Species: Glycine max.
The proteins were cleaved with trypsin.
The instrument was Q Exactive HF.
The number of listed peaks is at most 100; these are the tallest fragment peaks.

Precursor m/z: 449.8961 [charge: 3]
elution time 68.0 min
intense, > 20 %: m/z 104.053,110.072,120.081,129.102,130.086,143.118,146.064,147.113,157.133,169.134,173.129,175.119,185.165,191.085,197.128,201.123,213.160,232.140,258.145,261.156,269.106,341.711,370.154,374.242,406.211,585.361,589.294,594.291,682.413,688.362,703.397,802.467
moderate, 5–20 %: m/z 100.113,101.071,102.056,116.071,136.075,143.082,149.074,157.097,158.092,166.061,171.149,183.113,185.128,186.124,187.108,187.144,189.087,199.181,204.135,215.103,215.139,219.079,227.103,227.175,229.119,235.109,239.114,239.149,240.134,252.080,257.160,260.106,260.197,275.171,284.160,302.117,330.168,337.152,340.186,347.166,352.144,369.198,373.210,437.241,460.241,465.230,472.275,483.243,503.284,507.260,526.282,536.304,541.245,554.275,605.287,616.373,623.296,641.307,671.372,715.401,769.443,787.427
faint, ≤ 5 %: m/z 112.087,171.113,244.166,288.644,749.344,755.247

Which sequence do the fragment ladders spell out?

With a charge of 3+, the precursor at m/z 449.8961 amounts to 1346.666 Da as a neutral molecule.

The y-ion series, read from the C-terminus, with a start of 19.018 (water plus a proton):
y1 147.113: +128.095 = K
y2 275.171: +128.058 = Q
y3 406.211: +131.040 = M
y4 507.260: +101.049 = T
y5 594.291: +87.031 = S
From: last y ion; to: whole peptide (MH+); difference: 753.38 = a gap, left open

b-ion ladder, read starting at the N-terminus, from a single proton (1.007):
b2 269.106: +268.099 = maybe H + M; order not shown
b3 370.154: +101.048 = T
b4 483.243: +113.089 = L/I
b5 554.275: +71.032 = A
b6 641.307: +87.032 = S

Between the cleavages of b 641.307 and y 594.291, by the precursor mass: 113.08 = L/I

Putting the steps together: <268.099>TLASLSTMQK. This is not a full sequence. Mass does not tell L from I, so L stands for either.

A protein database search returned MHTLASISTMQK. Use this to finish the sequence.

MH weighs 268.099, for the gap of 268.099.
Total: 1346.669 Da calculated, 1346.666 Da from the precursor.

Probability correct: 99%
Peak assignments:
* 101.071 = imm Q
* 104.053 = imm M
* 110.072 = imm H
* 129.102 = y1-H2O
* 130.086 = y1-NH3
* 147.113 = y1
* 257.160 = y2-H2O
* 258.145 = y2-NH3
* 269.106 = b2
* 275.171 = y2
* 288.644 = y5-H2O 2+
* 352.144 = b3-H2O
* 370.154 = b3
* 373.210 = int(TLAS)
* 406.211 = y3
* 465.230 = b4-H2O
* 483.243 = b4
* 507.260 = y4
* 526.282 = a5
* 554.275 = b5
* 594.291 = y5
* 623.296 = b6-H2O
* 641.307 = b6